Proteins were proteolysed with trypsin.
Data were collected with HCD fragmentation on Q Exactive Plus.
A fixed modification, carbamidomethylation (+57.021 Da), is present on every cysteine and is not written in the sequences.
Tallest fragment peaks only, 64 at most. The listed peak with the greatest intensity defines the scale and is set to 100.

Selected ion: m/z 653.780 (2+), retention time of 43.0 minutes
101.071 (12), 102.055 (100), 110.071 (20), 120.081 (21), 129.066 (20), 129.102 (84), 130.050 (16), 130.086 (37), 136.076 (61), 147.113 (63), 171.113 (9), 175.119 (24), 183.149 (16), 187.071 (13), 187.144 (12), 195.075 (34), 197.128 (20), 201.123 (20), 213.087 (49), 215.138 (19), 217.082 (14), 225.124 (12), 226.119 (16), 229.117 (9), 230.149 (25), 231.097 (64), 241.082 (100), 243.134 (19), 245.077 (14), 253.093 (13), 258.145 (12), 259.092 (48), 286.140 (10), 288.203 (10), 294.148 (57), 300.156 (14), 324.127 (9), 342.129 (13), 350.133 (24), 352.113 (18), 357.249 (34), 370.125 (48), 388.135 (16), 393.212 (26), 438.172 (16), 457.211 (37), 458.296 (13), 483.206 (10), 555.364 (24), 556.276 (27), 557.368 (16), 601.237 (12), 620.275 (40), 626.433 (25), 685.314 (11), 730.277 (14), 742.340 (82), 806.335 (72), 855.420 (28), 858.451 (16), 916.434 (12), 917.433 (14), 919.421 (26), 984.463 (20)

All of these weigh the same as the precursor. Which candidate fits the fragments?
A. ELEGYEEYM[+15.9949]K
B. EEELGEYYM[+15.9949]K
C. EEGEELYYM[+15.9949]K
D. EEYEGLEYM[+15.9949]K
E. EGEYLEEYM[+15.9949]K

B - EEELGEYYM[+15.9949]K. b and y ions with a match: 4 for A, 8 for B, 5 for C, 4 for D and 4 for E.

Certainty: secure, 99%
Matched peaks: 147.113 -> y1; 294.148 -> y2; 457.211 -> y3; 620.275 -> y4; 806.335 -> y6; 919.421 -> y7; 259.092 -> b2; 388.135 -> b3; 129.102 -> y1-H2O; 130.086 -> y1-NH3; 230.149 -> y2-CH4SO; 393.212 -> y3-CH4SO; 556.276 -> y4-CH4SO; 685.314 -> y5-CH4SO; 742.340 -> y6-CH4SO; 855.420 -> y7-CH4SO; 984.463 -> y8-CH4SO; 241.082 -> b2-H2O; 370.125 -> b3-H2O; 483.206 -> b4-H2O; 102.055 -> a1; 231.097 -> a2; 171.113 -> int(LG); 187.071 -> int(GE); 215.138 -> int(EL-CO); 225.124 -> int(EL-H2O); 243.134 -> int(EL); 300.156 -> int(ELG); 350.133 -> int(GEY); 136.076 -> imm Y
Probably co-isolated: DHANYEEDENGDITPIK, charge 3, m/z 653.96; its peaks: 253.093 -> b2; 357.249 -> y3; 438.172 -> b4; 458.296 -> y4; 601.237 -> b5; 730.277 -> b6